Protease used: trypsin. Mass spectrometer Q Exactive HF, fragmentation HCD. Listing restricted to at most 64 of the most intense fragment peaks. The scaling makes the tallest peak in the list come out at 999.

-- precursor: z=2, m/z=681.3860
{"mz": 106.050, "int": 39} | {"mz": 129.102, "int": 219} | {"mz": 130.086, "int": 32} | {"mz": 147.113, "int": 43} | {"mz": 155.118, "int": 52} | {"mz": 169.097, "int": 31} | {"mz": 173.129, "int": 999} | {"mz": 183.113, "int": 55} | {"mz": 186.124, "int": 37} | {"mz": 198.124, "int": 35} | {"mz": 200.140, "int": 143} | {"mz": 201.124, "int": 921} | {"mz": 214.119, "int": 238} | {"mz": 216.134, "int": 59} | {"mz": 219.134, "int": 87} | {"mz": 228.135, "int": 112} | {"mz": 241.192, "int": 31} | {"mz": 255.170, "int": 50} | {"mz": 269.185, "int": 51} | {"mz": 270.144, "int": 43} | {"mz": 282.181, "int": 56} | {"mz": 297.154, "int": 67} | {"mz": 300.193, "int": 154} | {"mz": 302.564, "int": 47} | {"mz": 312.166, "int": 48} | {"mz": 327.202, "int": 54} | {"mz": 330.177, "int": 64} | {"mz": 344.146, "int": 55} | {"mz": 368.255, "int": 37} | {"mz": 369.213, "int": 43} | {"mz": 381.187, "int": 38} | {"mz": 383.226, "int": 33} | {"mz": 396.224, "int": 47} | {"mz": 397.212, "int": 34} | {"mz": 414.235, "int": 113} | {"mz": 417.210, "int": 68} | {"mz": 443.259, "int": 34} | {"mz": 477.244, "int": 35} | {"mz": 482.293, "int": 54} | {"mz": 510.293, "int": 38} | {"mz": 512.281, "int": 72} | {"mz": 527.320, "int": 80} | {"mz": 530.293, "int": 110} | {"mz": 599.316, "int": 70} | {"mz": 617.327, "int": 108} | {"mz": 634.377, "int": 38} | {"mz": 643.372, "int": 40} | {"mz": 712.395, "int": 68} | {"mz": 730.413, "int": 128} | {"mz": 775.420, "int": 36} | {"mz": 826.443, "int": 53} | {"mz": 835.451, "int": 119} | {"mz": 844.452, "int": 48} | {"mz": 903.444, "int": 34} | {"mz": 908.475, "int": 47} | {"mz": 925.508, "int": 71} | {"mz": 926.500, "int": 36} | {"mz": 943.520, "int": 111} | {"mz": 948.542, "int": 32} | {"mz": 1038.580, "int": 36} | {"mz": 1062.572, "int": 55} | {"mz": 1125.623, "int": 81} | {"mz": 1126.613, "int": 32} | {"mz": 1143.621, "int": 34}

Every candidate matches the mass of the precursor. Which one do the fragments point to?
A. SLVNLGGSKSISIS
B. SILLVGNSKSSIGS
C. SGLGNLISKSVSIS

A, sequence SLVNLGGSKSISIS.

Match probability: 0.99
Ions assigned: 173.129 a2, 201.124 b2, 214.119 int VN, 300.193 b3, 200.140 int NL-CO, 835.451 y9, 414.235 b4, 228.135 int NL, 943.520 b10, 219.134 y2, 1125.623 b12-H2O, 527.320 b5, 925.508 b10-H2O, 330.177 int GGSK, 216.134 int SK, 282.181 b3-H2O, 183.113 b2-H2O, 1062.572 y11, 327.202 int LVN, 396.224 b4-H2O, 106.050 y1, 634.377 y6, 510.293 b5-NH3, 186.124 int VN-CO, 926.500 b10-NH3, 198.124 int SK-H2O, 397.212 b4-NH3, 948.542 y10, 1126.613 b12-NH3